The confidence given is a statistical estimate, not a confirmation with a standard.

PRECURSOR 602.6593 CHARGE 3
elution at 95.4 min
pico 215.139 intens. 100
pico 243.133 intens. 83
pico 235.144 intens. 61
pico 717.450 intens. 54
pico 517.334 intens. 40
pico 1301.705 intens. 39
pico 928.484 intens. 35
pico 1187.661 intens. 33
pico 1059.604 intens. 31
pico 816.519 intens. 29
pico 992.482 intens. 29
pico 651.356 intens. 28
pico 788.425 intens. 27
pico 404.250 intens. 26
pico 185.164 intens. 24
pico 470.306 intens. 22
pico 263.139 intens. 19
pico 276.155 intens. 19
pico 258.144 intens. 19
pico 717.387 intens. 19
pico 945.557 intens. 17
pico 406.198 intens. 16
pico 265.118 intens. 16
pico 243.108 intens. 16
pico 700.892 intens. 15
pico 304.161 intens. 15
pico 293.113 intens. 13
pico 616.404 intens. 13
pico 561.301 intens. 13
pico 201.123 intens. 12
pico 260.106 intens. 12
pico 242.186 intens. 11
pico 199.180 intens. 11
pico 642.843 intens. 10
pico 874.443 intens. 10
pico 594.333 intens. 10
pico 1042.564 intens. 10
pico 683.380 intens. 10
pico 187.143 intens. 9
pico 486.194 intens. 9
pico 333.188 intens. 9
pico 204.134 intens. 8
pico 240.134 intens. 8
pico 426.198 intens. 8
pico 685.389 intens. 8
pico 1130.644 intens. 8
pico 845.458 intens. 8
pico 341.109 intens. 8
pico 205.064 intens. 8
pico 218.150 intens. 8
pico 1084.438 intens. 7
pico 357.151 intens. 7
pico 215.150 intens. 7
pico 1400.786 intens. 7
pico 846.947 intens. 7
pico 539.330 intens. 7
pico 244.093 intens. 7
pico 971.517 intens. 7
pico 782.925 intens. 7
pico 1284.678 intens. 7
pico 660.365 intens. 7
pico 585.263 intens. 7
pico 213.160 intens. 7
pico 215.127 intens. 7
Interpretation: IEYVNGANEVTVLKEK (confident, 99%)
Elemental formula: C80H132N20O27 | Share of listed intensity explained: 66% | Cleavages seen: 14 of 15 | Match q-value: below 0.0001 | From protein: Isocitrate dehydrogenase [NADP] (icd, Q8KFH5) | Protein positions: 199-214 | Taxon: Chlorobaculum tepidum | Residues whose order the peaks leave open: E15-K16
Peak annotations: 201.123 [internal VT], 215.139 [a2], 235.144 [internal YV-CO], 242.186 [internal LK], 243.108 [internal NGA], 243.133 [b2], 244.093 [internal NE], 258.144 [y2-H2O], 263.139 [internal YV], 265.118 [internal EY-CO], 276.155 [y2], 293.113 [internal EY], 357.151 [internal NGAN], 404.250 [y3], 406.198 [b3], 517.334 [y4], 594.333 [y11^2], 616.404 [y5], 642.843 [y12-NH3^2], 651.356 [y12^2], 700.892 [y13^2], 717.450 [y6], 816.519 [y7], 846.947 [y15^2], 945.557 [y8], 1059.604 [y9], 1130.644 [y10], 1187.661 [y11], 1284.678 [y12-NH3], 1301.705 [y12]
Looks chimeric with: VIGM[Oxidation]AGVLDSAR (2+), giving 213.160 [b2], 333.188 [y3], 561.301 [y5], 660.365 [y6], 717.387 [y7], 788.425 [y8], 992.482 [y10]

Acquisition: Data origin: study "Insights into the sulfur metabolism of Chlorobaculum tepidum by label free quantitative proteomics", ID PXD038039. Sampled organism(s): Chlorobaculum tepidum TLS. Experimental condition: material: whole cell lysate; time: 20 hours post incubation. The proteins were cleaved with trypsin. Ions fragmented via HCD.